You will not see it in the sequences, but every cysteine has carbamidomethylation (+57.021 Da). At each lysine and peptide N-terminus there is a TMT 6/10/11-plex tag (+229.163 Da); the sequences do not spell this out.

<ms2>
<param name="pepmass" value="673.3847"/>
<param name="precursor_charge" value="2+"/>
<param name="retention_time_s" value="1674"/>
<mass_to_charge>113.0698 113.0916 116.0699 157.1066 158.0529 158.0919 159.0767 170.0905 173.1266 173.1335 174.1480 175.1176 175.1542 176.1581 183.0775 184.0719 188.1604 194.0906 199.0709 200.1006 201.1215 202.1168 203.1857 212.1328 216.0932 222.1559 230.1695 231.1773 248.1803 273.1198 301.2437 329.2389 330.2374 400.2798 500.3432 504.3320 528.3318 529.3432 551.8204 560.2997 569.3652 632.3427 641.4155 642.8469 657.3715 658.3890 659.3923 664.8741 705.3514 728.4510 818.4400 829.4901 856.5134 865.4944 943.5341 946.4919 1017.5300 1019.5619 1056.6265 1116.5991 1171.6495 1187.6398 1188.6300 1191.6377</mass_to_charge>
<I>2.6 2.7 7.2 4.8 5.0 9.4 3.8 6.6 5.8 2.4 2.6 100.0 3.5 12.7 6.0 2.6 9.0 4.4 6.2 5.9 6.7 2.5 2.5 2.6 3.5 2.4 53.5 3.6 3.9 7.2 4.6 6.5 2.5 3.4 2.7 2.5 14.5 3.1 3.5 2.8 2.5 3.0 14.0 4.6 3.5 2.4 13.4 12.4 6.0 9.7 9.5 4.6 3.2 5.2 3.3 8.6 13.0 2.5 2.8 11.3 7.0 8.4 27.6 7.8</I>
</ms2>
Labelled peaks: 175.12 y1 +R; 705.35 y6; 818.44 y7 +I; 946.49 y8 +Q; 1017.53 y9 +A; 329.24 b1 +V; 400.28 b2 +A; 528.33 b3 +Q; 641.42 b4 +I; 728.45 b5 +S; 856.51 b6 +Q; 943.53 b7 +S; 1056.63 b8 +L; 1171.65 b9 +D; 157.11 y1-H2O; 158.09 y1-NH3; 273.12 y2-NH3; 301.24 a1; 500.34 a3; 664.87 prec-NH3^2; 173.13 int IS-CO; 200.10 int AQ; 201.12 int IS; 230.17 tag ion
Candidate sequences:
#1 VAQISQSLDR, near certain, 99%
Mods: only the fixed ones | Molecular formula: C54[13C]4H101N16[15N]O19 | Theoretical neutral mass: 1344.7564 Da | Intensity explained: 60% | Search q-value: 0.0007 | Protein match: Glucosidase II beta subunit N-terminal domain-containing protein (HaLaN_26976, A0A6A0A7H2) | Position in protein: 79-88 | Order taken from the database: none

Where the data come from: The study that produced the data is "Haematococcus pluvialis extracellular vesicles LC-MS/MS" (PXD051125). Sample details: organism: Haematococcus pluvialis; material: extracellular vesicles from culture medium; treatment: high light (350 µmol/m2/s) and sodium acetate (45 mM) stress; extract: exosome protein extraction kit, tryptic peptides; method: TMT labelling, HPLC fractionation, LC-MS/MS. Digestion of the proteins employed trypsin.